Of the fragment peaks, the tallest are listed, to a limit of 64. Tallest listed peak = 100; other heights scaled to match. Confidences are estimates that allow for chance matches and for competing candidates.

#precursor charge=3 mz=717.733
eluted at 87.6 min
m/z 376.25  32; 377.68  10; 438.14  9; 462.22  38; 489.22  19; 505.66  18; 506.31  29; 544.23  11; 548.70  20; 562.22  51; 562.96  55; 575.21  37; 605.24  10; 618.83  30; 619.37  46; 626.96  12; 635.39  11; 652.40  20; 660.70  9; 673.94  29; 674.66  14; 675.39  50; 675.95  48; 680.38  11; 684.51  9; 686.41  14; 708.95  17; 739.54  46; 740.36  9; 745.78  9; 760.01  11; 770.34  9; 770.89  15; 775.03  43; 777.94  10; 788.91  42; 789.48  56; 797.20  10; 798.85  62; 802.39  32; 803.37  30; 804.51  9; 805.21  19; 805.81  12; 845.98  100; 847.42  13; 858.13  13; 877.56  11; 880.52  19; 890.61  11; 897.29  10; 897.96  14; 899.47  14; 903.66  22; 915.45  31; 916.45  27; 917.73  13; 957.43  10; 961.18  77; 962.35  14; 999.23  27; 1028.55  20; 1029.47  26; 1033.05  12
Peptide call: [+229.1629]-AHPDVFNILLQVLDDGR, probability 0.99
Modified residues: a TMT 6/10/11-plex tag on the N-terminus
Elemental formula: C94[13C]4H156N25[15N]O28
Calculated monoisotopic mass: 2150.1687 Da
Intensity explained: 31%
Cleavages seen: 7 of 16
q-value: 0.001
Protein's organism: Escherichia coli
Labelled peaks:
| m/z | ion |
|---|---|
| 438.14 | b2 |
| 462.22 | y4 |
| 562.22 | b8²⁺ |
| 575.21 | y5 |
| 618.83 | b9²⁺ |
| 675.39 | b10²⁺ |
| 739.54 | b11²⁺ |
| 788.91 | b12²⁺ |
| 802.39 | y7 |
| 845.98 | b13²⁺ |
| 915.45 | y8 |
| 1028.55 | y9 |

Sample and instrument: This one is from Escherichia coli. Sample conditions: strain: DH5-alpha; material: cell lysate digest; medium: LB broth. The proteins underwent trypsin digestion. Data were collected with CID fragmentation on Orbitrap Fusion. Fragment tolerance: 0.5 m/z.